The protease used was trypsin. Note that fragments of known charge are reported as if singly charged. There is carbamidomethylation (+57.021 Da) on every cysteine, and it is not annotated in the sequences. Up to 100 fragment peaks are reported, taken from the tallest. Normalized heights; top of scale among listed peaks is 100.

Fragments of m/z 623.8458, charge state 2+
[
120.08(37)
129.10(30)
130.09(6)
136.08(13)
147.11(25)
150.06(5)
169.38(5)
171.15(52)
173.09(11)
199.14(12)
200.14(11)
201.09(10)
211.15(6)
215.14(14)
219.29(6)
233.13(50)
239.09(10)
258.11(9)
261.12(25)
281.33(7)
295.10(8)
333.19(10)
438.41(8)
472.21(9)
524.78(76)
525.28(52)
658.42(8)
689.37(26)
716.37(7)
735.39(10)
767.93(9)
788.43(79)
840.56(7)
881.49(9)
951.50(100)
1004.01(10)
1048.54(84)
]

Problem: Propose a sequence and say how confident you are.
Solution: VVPYVNELWK
Confidence: 99%
Other candidates: nothing close

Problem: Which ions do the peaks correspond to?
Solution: 129.10: y1-18, 130.09: y1-17, 136.08: imm(Y), 147.11: y1, 171.15: a2, 199.14: b2, 233.13: internal-PY-28, 261.12: internal-PY, 333.19: y2, 524.78: y8^2+, 689.37: y5, 788.43: y6, 951.50: y7, 1048.54: y8

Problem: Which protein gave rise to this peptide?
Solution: malate synthase (LOC113500024, A0A7E5W743, Trichoplusia ni), residues 368 to 377.

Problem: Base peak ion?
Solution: At m/z 951.50 the ion is y7, which denotes the last 7 residues (YVNELWK), charge 1+.

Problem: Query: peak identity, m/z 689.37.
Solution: m/z 689.37 is labelled y5, which refers to the last 5 residues (NELWK), charge 1+.